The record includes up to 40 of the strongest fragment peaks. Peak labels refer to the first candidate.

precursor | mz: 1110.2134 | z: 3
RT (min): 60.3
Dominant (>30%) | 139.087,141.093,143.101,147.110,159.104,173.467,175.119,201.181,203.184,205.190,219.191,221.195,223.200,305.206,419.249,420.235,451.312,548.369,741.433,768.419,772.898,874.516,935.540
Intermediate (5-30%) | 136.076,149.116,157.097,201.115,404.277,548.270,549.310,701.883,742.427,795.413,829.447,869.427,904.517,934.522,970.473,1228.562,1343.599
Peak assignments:
| m/z | ion |
|---|---|
| 175.12 | y1 +R |
| 869.43 | y8 |
| 970.47 | y9 +T |
| 1228.56 | y11 +EE |
| 1343.60 | y12 +D |
| 419.25 | b1 +(+304.21)-N |
| 549.31 | b4(2+) +MK(+304.21)D |
| 772.90 | b8(2+) |
| 829.45 | b9(2+) +I |
| 136.08 | imm. Y |
Candidate peptides: {"(+304.21)-NMK(+304.21)DEGFNITAGVDEETGFVYGGNR": "90%"}
PTMs: an iTRAQ 8-plex tag on the N-terminus and an iTRAQ 8-plex tag on K3 | Formula: C130[13C]14H222N38[15N]2O48S | Theoretical neutral mass: 3327.6291 Da | Precursor error: -3.2 ppm | Intensity explained: 22% | Bonds covered: 9 of 24 | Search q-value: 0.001 | Observed mass: 3327.618 Da | Order not fixed by the main ion series: M2-D4, E5-N8, T10-V13, G18-N24

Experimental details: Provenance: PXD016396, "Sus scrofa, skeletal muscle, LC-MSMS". Species sampled: Sus scrofa domesticus. Sample details: run type: fraction series; strain: Duroc x Landrace x Large White crossbred; material: longissimus dorsi skeletal muscle; multiplexed diets: control (1.31% lysine), lysine deficiency (0.83% lysine), lysine rescue, pooled reference; fraction: 12. The digestion used trypsin. Spectra were acquired by HCD fragmentation; the instrument was Orbitrap Fusion.